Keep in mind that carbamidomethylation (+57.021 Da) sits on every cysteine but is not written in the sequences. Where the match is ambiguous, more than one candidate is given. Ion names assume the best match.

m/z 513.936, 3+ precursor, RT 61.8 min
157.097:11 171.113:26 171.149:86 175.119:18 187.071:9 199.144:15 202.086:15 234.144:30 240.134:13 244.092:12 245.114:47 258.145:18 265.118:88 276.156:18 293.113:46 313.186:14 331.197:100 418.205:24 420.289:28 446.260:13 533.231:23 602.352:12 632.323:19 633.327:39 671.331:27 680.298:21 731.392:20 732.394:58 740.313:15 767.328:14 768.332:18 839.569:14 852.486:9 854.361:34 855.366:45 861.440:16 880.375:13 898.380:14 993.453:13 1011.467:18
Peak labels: 157.097 (y3-H2O 2+) | 171.149 (a2) | 199.144 (b2) | 234.144 (y2) | 313.186 (b4) | 331.197 (y3) | 602.352 (y6) | 671.331 (y13 2+) | 852.486 (y8)
Shortlist:
* VVGGNCTHLGTIPSK (fairly high, 90%)
Explained intensity: 28% | Protein match: Soluble pyridine nucleotide transhydrogenase (sthA, P57112) | Protein positions: 39-53 | Organism: Pseudomonas aeruginosa | Precursor neutral mass: 1538.786 Da
Probable second peptide in the scan: GLSSFDQDR, 2+, precursor 512.74. Ions: 171.113 (b2) | 175.119 (y1) | 258.145 (b3) | 418.205 (y3) | 533.231 (y4) | 680.298 (y5) | 767.328 (y6) | 854.361 (y7)

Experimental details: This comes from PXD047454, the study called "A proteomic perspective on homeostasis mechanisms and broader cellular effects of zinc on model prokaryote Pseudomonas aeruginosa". The sample is from Pseudomonas aeruginosa PAO1. Sample details: material: cells; medium: M9 minimal medium; time: 16 h (mid-log phase). Cleaved with trypsin. Note that the instrument was Q Exactive.